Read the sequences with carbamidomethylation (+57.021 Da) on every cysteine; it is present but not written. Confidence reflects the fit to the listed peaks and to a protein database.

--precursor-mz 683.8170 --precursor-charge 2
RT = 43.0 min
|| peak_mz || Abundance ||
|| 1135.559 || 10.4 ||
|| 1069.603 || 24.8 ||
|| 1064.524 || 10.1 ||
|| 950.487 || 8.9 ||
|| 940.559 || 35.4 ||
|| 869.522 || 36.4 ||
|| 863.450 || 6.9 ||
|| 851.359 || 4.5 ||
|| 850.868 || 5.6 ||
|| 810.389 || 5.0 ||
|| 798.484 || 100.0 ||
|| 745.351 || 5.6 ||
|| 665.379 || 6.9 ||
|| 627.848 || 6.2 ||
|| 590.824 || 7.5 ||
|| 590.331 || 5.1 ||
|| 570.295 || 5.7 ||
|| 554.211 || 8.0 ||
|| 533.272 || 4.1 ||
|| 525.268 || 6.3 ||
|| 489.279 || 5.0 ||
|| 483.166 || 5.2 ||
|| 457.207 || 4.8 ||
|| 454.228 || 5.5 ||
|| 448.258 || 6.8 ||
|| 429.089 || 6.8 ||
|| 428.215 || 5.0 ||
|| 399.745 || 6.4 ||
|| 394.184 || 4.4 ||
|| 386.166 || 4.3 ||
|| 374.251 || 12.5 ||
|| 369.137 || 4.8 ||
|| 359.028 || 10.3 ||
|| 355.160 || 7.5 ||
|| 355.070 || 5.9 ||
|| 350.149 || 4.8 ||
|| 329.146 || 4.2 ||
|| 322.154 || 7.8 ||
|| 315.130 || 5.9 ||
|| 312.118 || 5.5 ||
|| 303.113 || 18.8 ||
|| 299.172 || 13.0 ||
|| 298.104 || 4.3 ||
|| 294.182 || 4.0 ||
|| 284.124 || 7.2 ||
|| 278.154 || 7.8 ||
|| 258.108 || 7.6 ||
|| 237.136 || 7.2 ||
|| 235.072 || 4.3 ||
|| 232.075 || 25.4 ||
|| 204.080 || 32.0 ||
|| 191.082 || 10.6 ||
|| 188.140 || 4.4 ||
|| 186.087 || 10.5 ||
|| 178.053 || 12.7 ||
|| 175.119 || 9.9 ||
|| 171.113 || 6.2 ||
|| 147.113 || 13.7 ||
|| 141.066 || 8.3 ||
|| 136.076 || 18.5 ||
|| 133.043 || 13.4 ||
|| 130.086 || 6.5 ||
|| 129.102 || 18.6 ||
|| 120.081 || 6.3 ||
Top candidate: CAANSGMNIAVMK
Match probability: 0.99
Molecular formula: C54H95N17O18S3
Monoisotopic mass: 1365.6203 Da
Precursor mass error: -0.6 ppm
Matched intensity: 28%
Bonds covered: 7 of 12
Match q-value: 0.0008
From protein: C1q domain-containing protein (LOC127368403, A0A8C4E9R9)
Specificity: one end was not made by the enzyme
Annotation: 129.102 -> y1-H2O, 130.086 -> y1-NH3, 133.043 -> a1, 147.113 -> y1, 204.080 -> a2, 232.075 -> b2, 278.154 -> y2, 299.172 -> int NIA, 303.113 -> b3, 448.258 -> y4, 863.450 -> y8, 950.487 -> y9, 1064.524 -> y10, 1135.559 -> y11

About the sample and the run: Sampled organism(s): Dicentrarchus labrax. Conditions of this sample: material: blood serum. The protein sample was treated with trypsin for digestion. Acquisition instrument: Orbitrap Exploris 480.